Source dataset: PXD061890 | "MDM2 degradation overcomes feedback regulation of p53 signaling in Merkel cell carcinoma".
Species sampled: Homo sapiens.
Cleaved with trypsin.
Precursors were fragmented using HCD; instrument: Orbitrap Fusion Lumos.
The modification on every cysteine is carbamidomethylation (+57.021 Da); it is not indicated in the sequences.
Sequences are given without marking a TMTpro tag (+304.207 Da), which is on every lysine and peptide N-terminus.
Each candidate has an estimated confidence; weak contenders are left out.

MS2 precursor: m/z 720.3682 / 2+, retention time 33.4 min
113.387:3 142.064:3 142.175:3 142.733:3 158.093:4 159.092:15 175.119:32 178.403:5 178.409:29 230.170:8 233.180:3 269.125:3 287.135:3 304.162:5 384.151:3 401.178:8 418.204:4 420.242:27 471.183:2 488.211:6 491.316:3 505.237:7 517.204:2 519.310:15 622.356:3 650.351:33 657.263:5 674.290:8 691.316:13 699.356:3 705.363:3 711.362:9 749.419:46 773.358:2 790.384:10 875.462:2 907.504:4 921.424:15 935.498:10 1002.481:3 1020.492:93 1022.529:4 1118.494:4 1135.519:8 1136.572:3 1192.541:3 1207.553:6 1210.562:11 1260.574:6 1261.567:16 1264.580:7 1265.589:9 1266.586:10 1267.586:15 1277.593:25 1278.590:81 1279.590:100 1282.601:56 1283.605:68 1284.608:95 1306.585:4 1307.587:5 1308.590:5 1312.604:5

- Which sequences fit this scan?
  DVMVWSNER
ID confidence: 99%

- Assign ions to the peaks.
  158.093  y1-NH3
159.092  immonium W
175.119  y1
287.135  y2-NH3
304.162  y2
401.178  y3-NH3
418.204  y3
420.242  b1
488.211  y4-NH3
491.316  a2
505.237  y4
517.204  int(WSNE)
519.310  b2
622.356  a3
650.351  b3
674.290  y5-NH3
691.316  y5
711.362  prec-H2O^2
749.419  b4
773.358  y6-NH3
790.384  y6
907.504  a5
921.424  y7
935.498  b5
1002.481  y8-H2O
1020.492  y8
1022.529  b6
1136.572  b7

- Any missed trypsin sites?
  Missed sites: 0.

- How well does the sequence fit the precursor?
  The calculated value is m/z 720.3672, and the resulting error is +1.3 ppm.

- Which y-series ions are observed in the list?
  y1, y2, y3, y4, y5, y6, y7 and y8.